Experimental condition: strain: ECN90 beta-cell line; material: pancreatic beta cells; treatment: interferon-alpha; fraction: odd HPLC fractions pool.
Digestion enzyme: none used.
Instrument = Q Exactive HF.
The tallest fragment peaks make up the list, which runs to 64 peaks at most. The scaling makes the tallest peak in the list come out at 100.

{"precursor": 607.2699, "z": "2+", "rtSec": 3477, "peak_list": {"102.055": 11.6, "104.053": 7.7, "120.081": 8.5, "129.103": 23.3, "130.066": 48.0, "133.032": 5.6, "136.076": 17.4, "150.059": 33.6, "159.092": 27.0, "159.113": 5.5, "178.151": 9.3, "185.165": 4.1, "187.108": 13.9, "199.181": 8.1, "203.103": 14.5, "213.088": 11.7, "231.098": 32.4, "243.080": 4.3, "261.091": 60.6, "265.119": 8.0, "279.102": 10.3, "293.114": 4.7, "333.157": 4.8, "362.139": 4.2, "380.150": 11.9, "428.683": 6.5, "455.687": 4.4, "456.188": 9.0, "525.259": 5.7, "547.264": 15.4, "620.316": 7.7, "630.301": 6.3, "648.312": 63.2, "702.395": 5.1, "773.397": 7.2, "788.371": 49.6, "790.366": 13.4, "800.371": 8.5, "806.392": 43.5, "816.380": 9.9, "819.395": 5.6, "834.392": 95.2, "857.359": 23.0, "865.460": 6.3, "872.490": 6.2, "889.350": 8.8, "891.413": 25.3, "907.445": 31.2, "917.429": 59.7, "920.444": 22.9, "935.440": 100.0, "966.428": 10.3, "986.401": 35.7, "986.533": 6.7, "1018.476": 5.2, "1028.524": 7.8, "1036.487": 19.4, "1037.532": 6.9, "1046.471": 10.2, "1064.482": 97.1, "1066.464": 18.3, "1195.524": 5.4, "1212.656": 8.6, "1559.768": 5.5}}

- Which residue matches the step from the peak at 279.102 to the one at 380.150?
  Between the peaks lies a gap of 101.048, matching threonine (T), for which the residue mass is 101.048.

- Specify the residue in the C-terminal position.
  That is methionine (M).

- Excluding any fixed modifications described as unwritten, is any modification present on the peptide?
  No, none.

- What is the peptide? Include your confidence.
  REFNTWTEM
Confidence: 99%
Other possibilities: none close

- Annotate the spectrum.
  * 935.44 = b7
* 1064.48 = b8
* 834.39 = b6
* 648.31 = b5
* 261.09 = y2-H2O
* 917.43 = b7-H2O
* 806.39 = a6
* 150.06 = y1
* 231.10 = int TE
* 907.45 = a7
* 159.09 = immonium W
* 1036.49 = a8
* 547.26 = b4
* 203.10 = int TE-CO
* 380.15 = y3
* 213.09 = int TE-H2O
* 102.06 = immonium E
* 279.10 = y2
* 1046.47 = b8-H2O
* 816.38 = b6-H2O
* 120.08 = immonium F
* 620.32 = a5
* 104.05 = immonium M
* 630.30 = b5-H2O
* 362.14 = y3-H2O

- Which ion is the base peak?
  For m/z 935.440, the assignment is b7: the first 7 residues (REFNTWT), charge 1+.

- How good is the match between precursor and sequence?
  The calculated value is m/z 607.2690, and the resulting error is +1.6 ppm.